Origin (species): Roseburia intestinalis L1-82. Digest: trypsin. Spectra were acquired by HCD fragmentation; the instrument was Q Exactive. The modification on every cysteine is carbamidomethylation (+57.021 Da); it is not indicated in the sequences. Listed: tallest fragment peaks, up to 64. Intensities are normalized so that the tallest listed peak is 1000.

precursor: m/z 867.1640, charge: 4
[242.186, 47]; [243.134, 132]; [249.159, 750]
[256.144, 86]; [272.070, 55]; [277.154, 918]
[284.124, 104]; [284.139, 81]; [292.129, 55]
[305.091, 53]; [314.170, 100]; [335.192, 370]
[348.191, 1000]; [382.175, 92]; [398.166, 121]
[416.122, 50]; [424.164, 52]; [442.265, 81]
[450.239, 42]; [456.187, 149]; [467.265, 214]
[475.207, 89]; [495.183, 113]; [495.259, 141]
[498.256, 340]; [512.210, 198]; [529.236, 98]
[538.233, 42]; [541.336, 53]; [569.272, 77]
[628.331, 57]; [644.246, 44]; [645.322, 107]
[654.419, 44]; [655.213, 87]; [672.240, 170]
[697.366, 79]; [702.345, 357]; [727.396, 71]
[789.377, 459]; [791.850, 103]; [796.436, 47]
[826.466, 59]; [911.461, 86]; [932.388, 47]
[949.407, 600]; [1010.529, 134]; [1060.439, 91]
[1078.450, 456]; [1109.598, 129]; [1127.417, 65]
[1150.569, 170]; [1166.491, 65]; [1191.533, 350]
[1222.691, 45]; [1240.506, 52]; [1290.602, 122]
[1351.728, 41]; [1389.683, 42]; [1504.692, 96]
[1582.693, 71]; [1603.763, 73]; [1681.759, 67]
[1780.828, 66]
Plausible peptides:
  IYAFPDANNCPWGDLKVDVVLECSGFYTSK - confident, 99%
Mods: only the fixed ones | Chemical formula: C157H229N37O48S2 | Theoretical neutral mass: 3464.6057 Da | Mass error: +6.1 ppm | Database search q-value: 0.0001 | Species: Roseburia intestinalis | Measured neutral mass: 3464.627 Da
Peaks accounted for:
| m/z | ion |
|---|---|
| 242.186 | LK internal |
| 243.134 | LE internal |
| 249.159 | a2 |
| 256.144 | PW-CO internal |
| 277.154 | b2 |
| 284.124 | PDA internal |
| 284.139 | PW internal |
| 292.129 | SGF internal |
| 305.091 | CSG internal |
| 314.170 | VDV internal |
| 335.192 | y3 |
| 348.191 | b3 |
| 382.175 | YAF internal |
| 398.166 | PDAN internal |
| 442.265 | KVDV internal |
| 456.187 | PWGD internal |
| 467.265 | a4 |
| 475.207 | y8(2+) |
| 495.259 | b4 |
| 498.256 | y4 |
| 512.210 | PDANN internal |
| 569.272 | PWGDL internal |
| 645.322 | y5 |
| 672.240 | PDANNC internal |
| 697.366 | PWGDLK internal |
| 702.345 | y6 |
| 789.377 | y7 |
| 932.388 | y8-NH3 |
| 949.407 | y8 |
| 1060.439 | y9-H2O |
| 1078.450 | y9 |
| 1150.569 | y20(2+) |
| 1166.491 | b10 |
| 1191.533 | y10 |
| 1290.602 | y11 |
| 1504.692 | y13 |
| 1603.763 | y14 |